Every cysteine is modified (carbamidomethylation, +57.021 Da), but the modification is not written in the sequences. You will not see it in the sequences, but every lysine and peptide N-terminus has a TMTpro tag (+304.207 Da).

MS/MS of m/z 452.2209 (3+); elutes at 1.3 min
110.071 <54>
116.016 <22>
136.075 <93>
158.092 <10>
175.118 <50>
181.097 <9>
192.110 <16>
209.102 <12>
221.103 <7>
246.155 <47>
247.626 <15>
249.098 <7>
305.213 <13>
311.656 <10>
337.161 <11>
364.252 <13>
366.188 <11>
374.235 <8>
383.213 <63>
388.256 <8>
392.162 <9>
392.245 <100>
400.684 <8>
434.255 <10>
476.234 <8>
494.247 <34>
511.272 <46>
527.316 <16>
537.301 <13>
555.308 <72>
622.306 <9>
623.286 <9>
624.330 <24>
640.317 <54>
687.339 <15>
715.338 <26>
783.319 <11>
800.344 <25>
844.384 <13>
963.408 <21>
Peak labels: imm H = 110.071 | imm Y = 136.075 | y1-NH3 = 158.092 | y1 = 175.118 | y3²⁺ = 192.110 | internal HA = 209.102 | y2 = 246.155 | y4-NH3²⁺ = 247.626 | cleaved tag = 305.213 | y5-H2O²⁺ = 311.656 | internal QHA = 337.161 | a1 = 364.252 | y3-NH3 = 366.188 | y3 = 383.213 | y6-NH3²⁺ = 392.162 | b1 = 392.245 | y4-NH3 = 494.247 | y4 = 511.272 | a2 = 527.316 | b2-H2O = 537.301 | b2 = 555.308 | y5-H2O = 622.306 | y5-NH3 = 623.286 | y5 = 640.317 | a3 = 687.339 | b3 = 715.338 | y6-NH3 = 783.319 | y6 = 800.344 | b4 = 844.384 | y7 = 963.408
Candidates, best first: {"SYCEQHAR": "firm, 99%"}
Modifications: only the fixed ones
Theoretical neutral mass: 1353.6420 Da
Mass error: -0.8 ppm
Matched intensity: 89%
Bond coverage: 7 of 7
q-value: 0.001
Species: Homo sapiens
Observed mass: 1353.641 Da
Termini: one end was not made by the enzyme

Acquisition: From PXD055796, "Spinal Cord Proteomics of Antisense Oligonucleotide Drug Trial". The sample was sourced from Homo sapiens. Sample details: run type: fraction series; material: spinal cord tissue; extract: high-pH reversed-phase peptide fraction; fraction: 43. For digestion, trypsin was used. Acquisition: HCD on Orbitrap Astral.